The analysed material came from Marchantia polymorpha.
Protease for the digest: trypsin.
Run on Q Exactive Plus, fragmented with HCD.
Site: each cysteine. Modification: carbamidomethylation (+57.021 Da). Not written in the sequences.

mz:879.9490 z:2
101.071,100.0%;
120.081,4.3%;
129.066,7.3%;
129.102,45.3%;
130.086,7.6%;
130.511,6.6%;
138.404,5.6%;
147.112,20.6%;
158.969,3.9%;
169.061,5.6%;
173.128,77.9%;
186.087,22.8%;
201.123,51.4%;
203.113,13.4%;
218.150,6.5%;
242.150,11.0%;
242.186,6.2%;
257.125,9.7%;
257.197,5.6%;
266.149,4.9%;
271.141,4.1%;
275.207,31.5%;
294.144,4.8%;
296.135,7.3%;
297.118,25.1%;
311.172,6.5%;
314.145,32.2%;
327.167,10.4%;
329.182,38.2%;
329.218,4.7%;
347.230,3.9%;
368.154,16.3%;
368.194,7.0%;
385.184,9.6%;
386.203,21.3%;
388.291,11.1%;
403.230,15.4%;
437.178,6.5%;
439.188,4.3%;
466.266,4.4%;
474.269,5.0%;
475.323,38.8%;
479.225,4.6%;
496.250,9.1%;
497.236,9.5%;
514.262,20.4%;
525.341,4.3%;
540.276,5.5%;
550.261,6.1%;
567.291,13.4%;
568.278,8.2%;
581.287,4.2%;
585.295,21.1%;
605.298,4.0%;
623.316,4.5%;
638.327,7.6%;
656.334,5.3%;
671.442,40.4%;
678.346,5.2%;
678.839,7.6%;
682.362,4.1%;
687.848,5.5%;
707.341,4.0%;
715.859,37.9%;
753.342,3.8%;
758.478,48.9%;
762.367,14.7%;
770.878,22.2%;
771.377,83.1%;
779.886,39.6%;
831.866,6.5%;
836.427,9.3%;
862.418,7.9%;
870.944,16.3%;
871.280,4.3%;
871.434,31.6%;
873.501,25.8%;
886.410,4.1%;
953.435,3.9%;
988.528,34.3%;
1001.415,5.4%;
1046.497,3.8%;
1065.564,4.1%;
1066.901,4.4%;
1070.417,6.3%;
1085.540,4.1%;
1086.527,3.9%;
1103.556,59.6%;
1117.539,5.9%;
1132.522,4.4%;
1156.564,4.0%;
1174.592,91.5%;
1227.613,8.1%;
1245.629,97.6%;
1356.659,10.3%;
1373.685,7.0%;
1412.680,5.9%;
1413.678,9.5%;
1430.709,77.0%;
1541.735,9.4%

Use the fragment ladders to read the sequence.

Precursor record: m/z 879.9490 | charge 2+ | neutral mass 1757.883 Da.

We read the y series from the C-terminus, starting from water plus a proton (19.018):
y1 147.112: +128.094 = K
y2 275.207: +128.095 = K
y3 388.291: +113.084 = L/I
y4 475.323: +87.032 = S
y6 671.442: +196.119 = a gap that fits P + V (order open)
y7 758.478: +87.036 = S
y8 873.501: +115.023 = D
y9 988.528: +115.027 = D
y10 1103.556: +115.028 = D
y11 1174.592: +71.036 = A
y12 1245.629: +71.037 = A
y13 1373.685: +128.056 = Q
y14 1430.709: +57.024 = G
Remaining mass between the last y ion and MH+: 328.18 = a stretch that the mass alone does not identify

b ladder, starting at 1.007 for a proton, read from the N-terminus:
b2 201.123: +200.116 = a gap that fits L/I + S, or T + V (order open)
b3 329.182: +128.059 = Q
b4 386.203: +57.021 = G
b5 514.262: +128.059 = Q
b6 585.295: +71.033 = A
b7 656.334: +71.039 = A
b(n) 1001.415: +345.081 = a stretch that the mass alone does not identify

These singly charged ions give only part of the sequence: [gap 200.116]QGQAADDDS[gap 196.119]SLKK. Read L as L or I.

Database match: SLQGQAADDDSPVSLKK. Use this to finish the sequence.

200.116 = SL (calculated 200.116)
196.119 = PV (calculated 196.121)
Whole peptide: calculated 1757.880 Da, measured 1757.883.

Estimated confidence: confident, 99%
Ion assignments: 147.11 y(1), 275.21 y(2), 388.29 y(3), 475.32 y(4), 671.44 y(6), 758.48 y(7), 873.50 y(8), 988.53 y(9), 1103.56 y(10), 1174.59 y(11), 1245.63 y(12), 623.32 y(12)^2+, 1373.69 y(13), 1430.71 y(14), 715.86 y(14)^2+, 779.89 y(15)^2+, 836.43 y(16)^2+, 201.12 b(2), 329.18 b(3), 386.20 b(4), 514.26 b(5), 585.30 b(6), 656.33 b(7), 1001.42 b(10), 129.10 y(1)-18, 130.09 y(1)-17, 257.20 y(2)-18, 1085.54 y(10)-18, 1086.53 y(10)-17, 1227.61 y(12)-18, 1356.66 y(13)-17, 678.35 y(13)-18^2+, 678.84 y(13)-17^2+, 1413.68 y(14)-17, 707.34 y(14)-17^2+, 1541.74 y(15)-17, 770.88 y(15)-18^2+, 311.17 b(3)-18, 368.19 b(4)-18, 496.25 b(5)-18, 497.24 b(5)-17, 567.29 b(6)-18, 638.33 b(7)-18, 173.13 a(2), 870.94 precursor-18^2+, 871.43 precursor-17^2+, 186.09 int QG, 242.15 int LQ, 242.19 int LK, 257.13 int GQA, 271.14 int QAA, 314.15 int QGQ, 329.22 int SLK, 385.18 int QGQA, 525.34 int PVSLK, 101.07 Q immonium